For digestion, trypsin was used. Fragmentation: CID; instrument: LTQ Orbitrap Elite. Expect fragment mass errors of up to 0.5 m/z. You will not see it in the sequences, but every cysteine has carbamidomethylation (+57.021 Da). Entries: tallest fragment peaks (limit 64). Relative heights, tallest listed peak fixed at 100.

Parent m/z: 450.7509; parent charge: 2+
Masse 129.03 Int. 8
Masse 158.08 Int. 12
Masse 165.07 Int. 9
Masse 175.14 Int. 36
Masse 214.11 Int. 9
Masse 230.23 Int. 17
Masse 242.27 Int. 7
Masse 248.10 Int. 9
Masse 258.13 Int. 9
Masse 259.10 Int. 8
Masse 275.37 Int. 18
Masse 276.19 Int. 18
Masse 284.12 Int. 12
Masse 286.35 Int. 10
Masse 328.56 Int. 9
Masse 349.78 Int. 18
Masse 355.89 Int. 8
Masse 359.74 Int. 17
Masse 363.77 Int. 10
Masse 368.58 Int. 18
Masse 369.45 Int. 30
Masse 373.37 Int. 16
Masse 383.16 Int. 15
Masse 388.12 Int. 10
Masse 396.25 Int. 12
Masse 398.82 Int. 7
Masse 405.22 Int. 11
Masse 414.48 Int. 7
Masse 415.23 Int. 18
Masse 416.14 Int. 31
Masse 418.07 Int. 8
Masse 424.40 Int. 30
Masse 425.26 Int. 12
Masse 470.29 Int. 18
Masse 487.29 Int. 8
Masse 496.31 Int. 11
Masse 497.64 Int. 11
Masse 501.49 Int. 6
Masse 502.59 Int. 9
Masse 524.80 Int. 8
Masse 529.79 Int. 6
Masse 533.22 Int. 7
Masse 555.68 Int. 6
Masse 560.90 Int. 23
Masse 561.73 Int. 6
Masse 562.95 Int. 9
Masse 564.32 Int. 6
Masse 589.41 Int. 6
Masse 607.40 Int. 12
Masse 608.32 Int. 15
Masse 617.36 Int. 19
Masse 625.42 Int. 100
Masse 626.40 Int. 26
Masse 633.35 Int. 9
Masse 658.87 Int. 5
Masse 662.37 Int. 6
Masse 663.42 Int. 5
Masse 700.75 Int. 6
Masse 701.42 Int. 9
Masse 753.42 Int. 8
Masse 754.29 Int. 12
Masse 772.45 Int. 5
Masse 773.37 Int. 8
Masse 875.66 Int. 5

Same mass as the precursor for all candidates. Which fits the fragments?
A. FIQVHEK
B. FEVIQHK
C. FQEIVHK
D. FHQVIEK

Answer: C
Matched b and y ion counts: 4 for A, 4 for B, 9 for C and 4 for D.

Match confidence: very high, 99%
Fragment ions: y1-H2O (129.03), a2 (248.10), b2-H2O (258.13), b2 (276.19), y2 (284.12), y3 (383.16), b3-NH3 (388.12), b3 (405.22), y4 (496.31), a5 (589.41), y5-NH3 (608.32), b5 (617.36), y5 (625.42), y5 13C (626.40), y6 (753.42), b6 (754.29)